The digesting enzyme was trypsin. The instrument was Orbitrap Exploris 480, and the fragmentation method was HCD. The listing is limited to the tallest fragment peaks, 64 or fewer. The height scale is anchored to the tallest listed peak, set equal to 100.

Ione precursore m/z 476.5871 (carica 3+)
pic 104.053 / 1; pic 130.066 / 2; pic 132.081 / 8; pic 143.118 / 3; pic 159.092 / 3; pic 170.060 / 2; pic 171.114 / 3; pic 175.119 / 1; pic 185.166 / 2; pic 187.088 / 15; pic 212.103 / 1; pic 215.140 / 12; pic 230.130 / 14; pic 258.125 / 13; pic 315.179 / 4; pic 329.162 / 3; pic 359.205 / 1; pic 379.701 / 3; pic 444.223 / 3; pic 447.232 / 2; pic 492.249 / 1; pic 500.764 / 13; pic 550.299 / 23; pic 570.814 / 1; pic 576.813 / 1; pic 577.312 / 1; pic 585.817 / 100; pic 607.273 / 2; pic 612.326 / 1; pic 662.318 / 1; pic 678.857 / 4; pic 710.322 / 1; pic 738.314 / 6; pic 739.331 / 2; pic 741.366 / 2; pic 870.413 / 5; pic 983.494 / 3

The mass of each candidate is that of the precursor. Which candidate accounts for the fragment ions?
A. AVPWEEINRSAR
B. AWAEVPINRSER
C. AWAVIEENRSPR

C fits best. Matching the b and y ions to the spectrum gives 3 for A, 6 for B and 11 for C.

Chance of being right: 0.99
Labelled peaks: 175.119 (y1 +R); 359.205 (y3 +SP); 315.179 (y5++ +NR); 379.701 (y6++ +E); 444.223 (y7++ +E); 500.764 (y8++ +I); 550.299 (y9++ +V); 585.817 (y10++ +A); 678.857 (y11++ +W); 258.125 (b2 +AW); 329.162 (b3 +A); 612.326 (y5-NH3); 741.366 (y6-NH3); 870.413 (y7-NH3); 983.494 (y8-NH3); 492.249 (y8-NH3++); 576.813 (y10-H2O++); 230.130 (a2); 143.118 (int. AV-CO); 171.114 (int. AV); 159.092 (imm. W); 577.312 (y10-H2O++ 13C)